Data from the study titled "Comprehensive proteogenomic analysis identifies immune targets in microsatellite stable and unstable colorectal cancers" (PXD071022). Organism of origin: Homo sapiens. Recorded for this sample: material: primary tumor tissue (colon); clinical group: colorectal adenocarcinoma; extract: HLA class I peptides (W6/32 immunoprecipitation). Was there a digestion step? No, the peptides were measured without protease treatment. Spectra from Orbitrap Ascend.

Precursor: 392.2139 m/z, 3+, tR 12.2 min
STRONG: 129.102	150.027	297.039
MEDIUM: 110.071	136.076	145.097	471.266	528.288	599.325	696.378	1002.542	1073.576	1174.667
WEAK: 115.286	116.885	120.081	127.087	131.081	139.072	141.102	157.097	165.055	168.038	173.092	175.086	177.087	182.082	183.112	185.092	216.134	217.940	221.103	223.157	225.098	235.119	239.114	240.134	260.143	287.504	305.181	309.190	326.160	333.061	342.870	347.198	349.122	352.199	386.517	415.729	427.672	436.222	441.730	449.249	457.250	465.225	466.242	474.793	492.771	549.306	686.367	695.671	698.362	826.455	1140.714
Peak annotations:
  177.087 y2 +SA
  305.181 y3 +K
  436.222 y4 +M
  549.306 y5 +I
  686.367 y6 +H
  1002.542 y9 +SKT
  1073.576 y10 +A
  173.092 b2 +TA
  449.249 y8-H2O++
  492.771 y9-H2O++
  528.288 y10-H2O++
  145.097 a2
  352.199 int. THI
  110.071 imm. H
Candidates: {"TASKTHIMKSA": "99%"}
Mods: none; Formula: C49H87N15O16S; Calculated mass: 1173.6176 Da; Precursor mass error: +1.9 ppm; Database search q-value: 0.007; Precursor neutral mass: 1173.620 Da